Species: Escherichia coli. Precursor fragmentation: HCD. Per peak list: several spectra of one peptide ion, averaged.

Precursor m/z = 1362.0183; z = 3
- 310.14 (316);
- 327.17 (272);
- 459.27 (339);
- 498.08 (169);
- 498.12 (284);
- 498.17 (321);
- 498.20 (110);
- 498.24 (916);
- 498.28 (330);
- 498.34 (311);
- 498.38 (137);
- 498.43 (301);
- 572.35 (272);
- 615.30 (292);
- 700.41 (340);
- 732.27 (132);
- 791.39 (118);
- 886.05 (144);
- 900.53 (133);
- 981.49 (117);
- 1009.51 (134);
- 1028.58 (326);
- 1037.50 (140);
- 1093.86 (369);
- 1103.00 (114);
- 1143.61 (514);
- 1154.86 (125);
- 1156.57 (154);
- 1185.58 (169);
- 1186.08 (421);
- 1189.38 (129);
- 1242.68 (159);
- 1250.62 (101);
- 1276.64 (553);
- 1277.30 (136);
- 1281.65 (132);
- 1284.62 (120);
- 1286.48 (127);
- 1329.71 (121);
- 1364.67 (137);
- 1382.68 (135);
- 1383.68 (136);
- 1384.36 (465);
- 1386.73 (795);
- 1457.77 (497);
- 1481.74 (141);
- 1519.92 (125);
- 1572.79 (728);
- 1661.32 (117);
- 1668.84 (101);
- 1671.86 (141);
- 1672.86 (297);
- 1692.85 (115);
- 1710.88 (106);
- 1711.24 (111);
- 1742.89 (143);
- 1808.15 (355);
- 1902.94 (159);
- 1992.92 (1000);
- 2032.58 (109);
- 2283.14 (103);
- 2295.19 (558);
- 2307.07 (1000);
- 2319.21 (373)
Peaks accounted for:
y4	459.27
y5 +L	572.35
y6 +Q	700.41
y8 +TV	900.53
y9 +Q	1028.58
y10 +D	1143.61
y11 +V	1242.68
y12 +S	1329.71
y13 +G	1386.73
y14 +A	1457.77
y15 +D	1572.79
y16 +V	1671.86
y17 +A	1742.89
y18 +C(cam)	1902.94
b35(2+)	1692.85
Interpretation: ALAAATTVN(deam)GGTVHFKGEVVN(deam)AAC(cam)AVDAGSVDQTVQLGQVR
Posterior probability: 90%
Runners-up: none close
Molecular formula: C173H283N51O61S; Calculated monoisotopic mass: 4083.0331 Da; Intensity explained: 28%; Cleavages seen: 14 of 40; Species: Escherichia coli; Residues the ladder does not order: A1-A23, T34-V35, G38-R41